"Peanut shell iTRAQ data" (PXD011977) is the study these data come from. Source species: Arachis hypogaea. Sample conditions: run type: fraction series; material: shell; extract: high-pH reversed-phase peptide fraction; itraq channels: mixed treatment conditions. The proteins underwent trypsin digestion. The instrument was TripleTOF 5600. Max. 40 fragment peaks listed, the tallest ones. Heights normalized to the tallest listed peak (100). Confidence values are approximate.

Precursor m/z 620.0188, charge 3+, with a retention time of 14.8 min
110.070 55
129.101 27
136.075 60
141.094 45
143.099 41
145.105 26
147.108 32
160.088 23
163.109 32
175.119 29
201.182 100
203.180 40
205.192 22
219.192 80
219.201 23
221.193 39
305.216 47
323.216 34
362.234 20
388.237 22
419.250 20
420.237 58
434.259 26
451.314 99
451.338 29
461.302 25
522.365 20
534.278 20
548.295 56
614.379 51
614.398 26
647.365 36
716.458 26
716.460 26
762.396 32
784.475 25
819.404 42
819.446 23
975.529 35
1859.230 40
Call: (+304.21)-DQVN(+0.98)GVGVAVYK(+304.21)
Chance of being right: 0.99
Other contenders: none
Mods: an iTRAQ 8-plex tag on the N-terminus, deamidation on N4 and an iTRAQ 8-plex tag on K12
Formula: C69[13C]14H136N20[15N]2O25
Theoretical neutral mass: 1857.0457 Da
Mass error: -6.0 ppm
Matched intensity: 30%
Bond coverage: 8 of 11
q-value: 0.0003
Source protein: Methyltransferase (Ahy_A10g048378, A0A445B4Z9)
Measured neutral mass: 1857.035 Da
Peak annotations: 451.314 (y1+), 136.075 (imm. Y), 420.237 (b1+), 548.295 (b2+), 614.379 (y2+), 819.404 (b5+), 647.365 (b3+), 762.396 (b4+), 784.475 (y4+)